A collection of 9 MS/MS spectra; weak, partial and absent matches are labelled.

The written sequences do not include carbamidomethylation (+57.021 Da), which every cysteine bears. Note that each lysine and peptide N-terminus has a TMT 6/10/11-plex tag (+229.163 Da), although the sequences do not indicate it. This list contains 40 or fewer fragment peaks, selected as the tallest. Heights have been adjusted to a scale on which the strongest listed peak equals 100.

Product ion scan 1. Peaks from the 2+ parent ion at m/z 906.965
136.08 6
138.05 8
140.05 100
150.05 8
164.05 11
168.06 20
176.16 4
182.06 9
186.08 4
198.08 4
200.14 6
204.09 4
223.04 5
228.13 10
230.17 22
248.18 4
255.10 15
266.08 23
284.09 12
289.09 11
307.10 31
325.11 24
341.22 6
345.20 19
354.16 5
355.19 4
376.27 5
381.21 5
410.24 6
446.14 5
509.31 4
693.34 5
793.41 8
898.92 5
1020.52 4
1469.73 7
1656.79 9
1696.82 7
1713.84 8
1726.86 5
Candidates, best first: none found

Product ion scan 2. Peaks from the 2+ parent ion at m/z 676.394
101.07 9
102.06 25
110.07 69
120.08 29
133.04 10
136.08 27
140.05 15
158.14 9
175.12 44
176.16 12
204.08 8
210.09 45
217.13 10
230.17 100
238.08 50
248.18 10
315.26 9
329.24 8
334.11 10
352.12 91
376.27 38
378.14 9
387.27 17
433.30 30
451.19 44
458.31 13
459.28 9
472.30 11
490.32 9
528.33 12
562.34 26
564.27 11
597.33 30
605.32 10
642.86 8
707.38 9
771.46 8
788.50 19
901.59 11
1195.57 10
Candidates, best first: no peptide assigned

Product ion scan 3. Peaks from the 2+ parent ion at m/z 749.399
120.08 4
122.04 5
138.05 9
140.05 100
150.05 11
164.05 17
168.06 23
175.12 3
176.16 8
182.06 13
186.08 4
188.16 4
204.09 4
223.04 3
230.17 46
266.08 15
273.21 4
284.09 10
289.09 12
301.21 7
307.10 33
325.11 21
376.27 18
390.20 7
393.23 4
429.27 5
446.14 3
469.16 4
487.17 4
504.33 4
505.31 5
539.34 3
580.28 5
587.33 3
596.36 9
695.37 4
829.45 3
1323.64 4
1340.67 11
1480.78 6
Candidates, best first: not identified

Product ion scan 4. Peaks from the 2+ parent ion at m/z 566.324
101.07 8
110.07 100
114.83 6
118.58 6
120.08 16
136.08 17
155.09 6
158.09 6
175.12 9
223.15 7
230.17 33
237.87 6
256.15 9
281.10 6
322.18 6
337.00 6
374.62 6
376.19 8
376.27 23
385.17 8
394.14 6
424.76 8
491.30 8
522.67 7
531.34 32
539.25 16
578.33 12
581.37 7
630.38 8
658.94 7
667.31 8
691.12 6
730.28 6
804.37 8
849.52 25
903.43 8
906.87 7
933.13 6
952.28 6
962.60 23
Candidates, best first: none found

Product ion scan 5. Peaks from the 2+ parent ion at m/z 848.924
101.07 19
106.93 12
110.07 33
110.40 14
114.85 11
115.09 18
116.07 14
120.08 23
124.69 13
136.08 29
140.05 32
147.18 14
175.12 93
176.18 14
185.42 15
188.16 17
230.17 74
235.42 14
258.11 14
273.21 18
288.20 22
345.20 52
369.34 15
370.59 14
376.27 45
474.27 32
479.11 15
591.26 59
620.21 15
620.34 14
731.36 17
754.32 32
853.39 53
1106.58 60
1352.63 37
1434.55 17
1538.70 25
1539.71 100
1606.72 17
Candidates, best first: no reliable match

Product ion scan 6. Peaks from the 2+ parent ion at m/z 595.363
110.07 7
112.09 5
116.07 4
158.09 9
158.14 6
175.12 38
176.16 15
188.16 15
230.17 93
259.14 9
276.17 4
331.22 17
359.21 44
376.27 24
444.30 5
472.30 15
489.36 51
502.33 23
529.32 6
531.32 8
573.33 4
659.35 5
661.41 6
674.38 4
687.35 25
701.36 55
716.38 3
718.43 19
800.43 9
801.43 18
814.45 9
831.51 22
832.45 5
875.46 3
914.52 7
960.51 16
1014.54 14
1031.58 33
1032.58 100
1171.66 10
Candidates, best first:
- ELGGDIK, 0.70
Explained peaks: intact tag (230.17), a1 (331.22), b1 (359.21), y1 (376.27), a2 (444.30), b2 (472.30), y2 (489.36), b3 (529.32), y4 (661.41), b5 (701.36), y5 (718.43), b6 (814.45), y6 (831.51)

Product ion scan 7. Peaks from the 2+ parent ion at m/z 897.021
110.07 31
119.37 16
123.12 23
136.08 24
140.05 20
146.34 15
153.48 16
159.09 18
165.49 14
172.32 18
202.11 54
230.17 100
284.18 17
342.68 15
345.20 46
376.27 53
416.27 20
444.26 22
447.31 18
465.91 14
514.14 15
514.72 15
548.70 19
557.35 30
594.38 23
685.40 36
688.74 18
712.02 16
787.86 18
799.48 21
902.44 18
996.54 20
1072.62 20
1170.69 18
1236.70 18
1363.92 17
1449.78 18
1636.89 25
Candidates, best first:
- DVIQLWTNFAK, 0.95
Mods: only the fixed ones | Organism: Nematostella vectensis
Explained peaks: imm(W) (159.09), intact tag (230.17), b1 (345.20), y1 (376.27), a2 (416.27), b2 (444.26), y2 (447.31), b3 (557.35), y3 (594.38), b4 (685.40)

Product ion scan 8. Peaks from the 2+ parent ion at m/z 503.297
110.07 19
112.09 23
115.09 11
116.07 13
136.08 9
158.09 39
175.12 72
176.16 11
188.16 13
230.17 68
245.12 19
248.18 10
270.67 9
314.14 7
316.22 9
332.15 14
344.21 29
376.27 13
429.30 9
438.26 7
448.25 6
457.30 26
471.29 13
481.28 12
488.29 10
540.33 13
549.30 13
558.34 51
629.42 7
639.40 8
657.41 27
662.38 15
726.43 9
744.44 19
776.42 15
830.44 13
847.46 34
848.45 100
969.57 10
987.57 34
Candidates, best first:
- NLTVSSR, 0.95
Mods: only the fixed ones | Organism: Nematostella vectensis
Explained peaks: imm(R-NH3) (112.09), y1-NH3 (158.09), y1 (175.12), intact tag (230.17), y2-NH3 (245.12), a1 (316.22), y3-NH3 (332.15), b1 (344.21), a2 (429.30), y4 (448.25), b2 (457.30), b3-H2O (540.33), y5 (549.30), b3 (558.34), a4 (629.42), b4-H2O (639.40), b4 (657.41), y6 (662.38), b5-H2O (726.43), b5 (744.44)

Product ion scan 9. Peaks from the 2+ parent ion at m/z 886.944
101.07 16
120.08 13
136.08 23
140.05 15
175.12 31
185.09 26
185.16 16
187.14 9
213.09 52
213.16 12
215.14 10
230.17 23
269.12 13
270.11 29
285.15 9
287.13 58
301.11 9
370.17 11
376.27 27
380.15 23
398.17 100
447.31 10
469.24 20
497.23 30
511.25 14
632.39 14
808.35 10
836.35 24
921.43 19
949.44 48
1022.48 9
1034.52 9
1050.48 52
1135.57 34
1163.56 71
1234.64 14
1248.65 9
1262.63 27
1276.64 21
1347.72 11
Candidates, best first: unassigned

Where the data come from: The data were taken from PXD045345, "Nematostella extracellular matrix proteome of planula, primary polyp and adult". Species of origin: Nematostella vectensis. Digestion protease: trypsin. Instrument = Q Exactive.